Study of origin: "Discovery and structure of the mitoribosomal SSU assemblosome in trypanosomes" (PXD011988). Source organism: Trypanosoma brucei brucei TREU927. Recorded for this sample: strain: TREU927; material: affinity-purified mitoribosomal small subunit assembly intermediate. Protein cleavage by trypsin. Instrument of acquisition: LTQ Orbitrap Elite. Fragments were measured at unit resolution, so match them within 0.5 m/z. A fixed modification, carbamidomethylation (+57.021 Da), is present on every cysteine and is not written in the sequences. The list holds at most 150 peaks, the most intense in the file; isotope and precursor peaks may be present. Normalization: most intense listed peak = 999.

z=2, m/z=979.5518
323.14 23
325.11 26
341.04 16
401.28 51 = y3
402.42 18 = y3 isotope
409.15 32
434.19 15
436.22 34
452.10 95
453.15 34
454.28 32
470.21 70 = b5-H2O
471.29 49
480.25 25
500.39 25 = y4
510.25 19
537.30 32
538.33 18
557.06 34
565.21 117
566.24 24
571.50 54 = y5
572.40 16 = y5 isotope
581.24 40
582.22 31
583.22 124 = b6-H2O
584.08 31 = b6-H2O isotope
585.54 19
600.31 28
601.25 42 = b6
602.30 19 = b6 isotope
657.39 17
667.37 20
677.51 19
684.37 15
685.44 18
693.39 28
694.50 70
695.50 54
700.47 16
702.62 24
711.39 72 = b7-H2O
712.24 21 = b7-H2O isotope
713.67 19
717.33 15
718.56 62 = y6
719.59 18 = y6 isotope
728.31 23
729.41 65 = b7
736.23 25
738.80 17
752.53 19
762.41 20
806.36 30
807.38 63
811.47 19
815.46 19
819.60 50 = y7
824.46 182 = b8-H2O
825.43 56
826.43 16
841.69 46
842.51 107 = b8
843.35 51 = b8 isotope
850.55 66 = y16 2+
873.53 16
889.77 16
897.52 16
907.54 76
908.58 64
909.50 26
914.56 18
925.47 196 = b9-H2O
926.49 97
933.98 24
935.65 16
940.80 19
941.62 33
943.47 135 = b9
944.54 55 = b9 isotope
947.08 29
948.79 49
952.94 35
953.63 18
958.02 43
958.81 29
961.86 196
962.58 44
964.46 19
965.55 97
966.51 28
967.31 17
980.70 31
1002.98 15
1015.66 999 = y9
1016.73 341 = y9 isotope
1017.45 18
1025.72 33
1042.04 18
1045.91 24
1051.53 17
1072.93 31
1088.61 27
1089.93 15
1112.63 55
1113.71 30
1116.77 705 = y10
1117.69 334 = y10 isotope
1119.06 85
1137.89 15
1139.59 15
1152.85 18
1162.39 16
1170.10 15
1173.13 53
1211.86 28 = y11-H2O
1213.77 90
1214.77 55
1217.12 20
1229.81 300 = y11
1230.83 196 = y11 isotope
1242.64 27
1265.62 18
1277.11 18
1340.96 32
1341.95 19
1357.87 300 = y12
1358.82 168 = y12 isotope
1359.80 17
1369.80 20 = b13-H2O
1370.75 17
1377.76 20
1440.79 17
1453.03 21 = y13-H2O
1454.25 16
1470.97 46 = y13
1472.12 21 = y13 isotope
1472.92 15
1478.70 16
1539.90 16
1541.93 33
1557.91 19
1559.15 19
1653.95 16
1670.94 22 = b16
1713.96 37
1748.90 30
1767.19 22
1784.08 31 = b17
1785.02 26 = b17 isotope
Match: EEAGTLQLTPVTFAVLIR
Estimated confidence: 99%
Molecular formula: C89H148N22O27; Share of listed intensity explained: 59%; Bond coverage: 13 of 17; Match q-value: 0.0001; Protein match: Kinetoplast polyadenylation/uridylation factor 1 (10C8.390, Q587F7); Position in protein: 497-514; Taxon: Trypanosoma brucei